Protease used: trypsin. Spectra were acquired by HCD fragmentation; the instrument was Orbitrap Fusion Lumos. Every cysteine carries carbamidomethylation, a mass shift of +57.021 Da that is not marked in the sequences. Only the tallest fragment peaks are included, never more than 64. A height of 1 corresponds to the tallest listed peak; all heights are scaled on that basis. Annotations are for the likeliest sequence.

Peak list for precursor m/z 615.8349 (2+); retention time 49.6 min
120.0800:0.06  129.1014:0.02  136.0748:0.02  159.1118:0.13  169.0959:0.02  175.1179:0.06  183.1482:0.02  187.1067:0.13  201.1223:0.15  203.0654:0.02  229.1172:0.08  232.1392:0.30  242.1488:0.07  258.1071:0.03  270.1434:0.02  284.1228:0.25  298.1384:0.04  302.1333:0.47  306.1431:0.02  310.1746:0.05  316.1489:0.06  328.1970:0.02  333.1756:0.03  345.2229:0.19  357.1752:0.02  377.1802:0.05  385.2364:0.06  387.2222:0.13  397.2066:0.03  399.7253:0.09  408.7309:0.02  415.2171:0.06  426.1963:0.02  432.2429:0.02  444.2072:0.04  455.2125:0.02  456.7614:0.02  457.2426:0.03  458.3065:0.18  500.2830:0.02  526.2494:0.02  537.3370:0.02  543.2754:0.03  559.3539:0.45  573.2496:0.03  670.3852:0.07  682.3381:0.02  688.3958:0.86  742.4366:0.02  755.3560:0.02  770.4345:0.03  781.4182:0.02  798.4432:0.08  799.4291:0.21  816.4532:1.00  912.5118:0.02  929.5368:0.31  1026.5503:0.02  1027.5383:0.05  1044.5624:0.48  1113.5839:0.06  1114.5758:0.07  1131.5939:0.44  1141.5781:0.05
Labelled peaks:
ion	m/z
y1+	175.1179
y2+	232.1392
y3+	345.2229
y4+	458.3065
y5+	559.3539
y6+	688.3958
y7+	816.4532
y7++	408.7309
y8+	929.5368
y9+	1044.5624
y10+	1131.5939
b2+	187.1067
b3+	302.1333
b4+	415.2171
b5+	543.2754
y3-NH3+	328.1970
y6-H2O+	670.3852
y7-H2O+	798.4432
y7-NH3+	799.4291
y7-H2O++	399.7253
y8-NH3+	912.5118
y8-NH3++	456.7614
y9-H2O+	1026.5503
y9-NH3+	1027.5383
y10-H2O+	1113.5839
y10-NH3+	1114.5758
b2-H2O+	169.0959
b3-H2O+	284.1228
b4-H2O+	397.2066
b5-NH3+	526.2494
b7-H2O+	755.3560
a2+	159.1118
a4+	387.2222
internal DL-CO	201.1223
internal SD	203.0654
internal DL	229.1172
internal LQ	242.1488
internal QE	258.1071
internal SDL-H2O	298.1384
internal SDL	316.1489
internal DLQ	357.1752
internal SDLQ	444.2072
Candidate sequences:
  VSDLQETLIGR (confidence 0.99)
Mods: none; Formula: C52H91N15O19; Precursor mass error: -5.1 ppm; Cleavages seen: 10 of 10; Stretches of unproven order: none